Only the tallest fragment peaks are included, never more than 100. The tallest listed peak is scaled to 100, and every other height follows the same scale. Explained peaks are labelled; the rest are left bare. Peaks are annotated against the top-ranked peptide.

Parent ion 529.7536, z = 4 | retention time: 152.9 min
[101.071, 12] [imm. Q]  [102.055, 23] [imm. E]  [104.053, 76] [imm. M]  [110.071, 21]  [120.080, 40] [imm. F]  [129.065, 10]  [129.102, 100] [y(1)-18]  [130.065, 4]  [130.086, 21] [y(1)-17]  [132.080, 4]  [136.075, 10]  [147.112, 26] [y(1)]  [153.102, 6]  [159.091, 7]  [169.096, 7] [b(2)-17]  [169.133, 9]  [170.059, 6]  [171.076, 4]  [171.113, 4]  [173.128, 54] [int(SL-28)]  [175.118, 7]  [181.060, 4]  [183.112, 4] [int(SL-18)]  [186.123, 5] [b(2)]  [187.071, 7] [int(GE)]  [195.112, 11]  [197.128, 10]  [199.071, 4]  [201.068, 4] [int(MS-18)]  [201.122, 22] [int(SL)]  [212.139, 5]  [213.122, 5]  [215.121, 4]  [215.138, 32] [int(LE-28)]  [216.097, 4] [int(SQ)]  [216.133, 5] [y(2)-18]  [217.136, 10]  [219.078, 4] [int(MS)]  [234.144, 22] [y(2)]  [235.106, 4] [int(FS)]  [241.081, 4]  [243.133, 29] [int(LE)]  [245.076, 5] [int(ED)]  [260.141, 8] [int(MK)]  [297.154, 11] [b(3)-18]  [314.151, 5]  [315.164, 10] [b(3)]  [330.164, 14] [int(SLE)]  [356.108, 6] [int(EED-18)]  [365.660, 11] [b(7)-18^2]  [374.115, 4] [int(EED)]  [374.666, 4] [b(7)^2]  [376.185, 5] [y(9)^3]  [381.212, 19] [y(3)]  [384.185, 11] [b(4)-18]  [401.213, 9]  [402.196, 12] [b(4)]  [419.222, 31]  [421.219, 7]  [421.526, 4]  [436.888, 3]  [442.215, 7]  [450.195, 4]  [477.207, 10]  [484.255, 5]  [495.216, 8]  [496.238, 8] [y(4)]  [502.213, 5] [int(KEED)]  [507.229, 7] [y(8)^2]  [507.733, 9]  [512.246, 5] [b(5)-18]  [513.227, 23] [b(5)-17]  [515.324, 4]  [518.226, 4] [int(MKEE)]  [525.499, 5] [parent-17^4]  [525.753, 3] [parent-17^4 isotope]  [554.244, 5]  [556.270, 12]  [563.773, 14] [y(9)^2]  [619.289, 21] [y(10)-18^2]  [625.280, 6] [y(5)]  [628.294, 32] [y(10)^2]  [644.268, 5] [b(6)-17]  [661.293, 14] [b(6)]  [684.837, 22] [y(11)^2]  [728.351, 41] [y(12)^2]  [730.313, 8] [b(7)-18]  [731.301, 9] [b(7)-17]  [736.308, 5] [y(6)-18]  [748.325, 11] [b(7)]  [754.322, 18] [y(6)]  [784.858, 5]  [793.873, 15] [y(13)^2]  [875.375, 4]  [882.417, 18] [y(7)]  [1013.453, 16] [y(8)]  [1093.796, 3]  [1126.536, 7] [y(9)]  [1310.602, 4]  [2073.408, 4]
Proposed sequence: KGESQMSLEIMKEEDFSK (near certain)
Modified residues: none; Mass error: -0.5 ppm; Bonds covered: 16 of 17; Taxon: Brugia malayi; Neutral mass: 2114.985 Da

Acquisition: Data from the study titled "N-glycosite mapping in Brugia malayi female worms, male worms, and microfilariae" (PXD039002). Species sampled: Brugia malayi. Sample conditions: material: whole worms; time: adult male; treatment: PNGase F deglycosylation in 18O water; extract: total tryptic peptides (no enrichment). The peptides come from proteins digested with trypsin. Measurements were performed with Q Exactive as the instrument.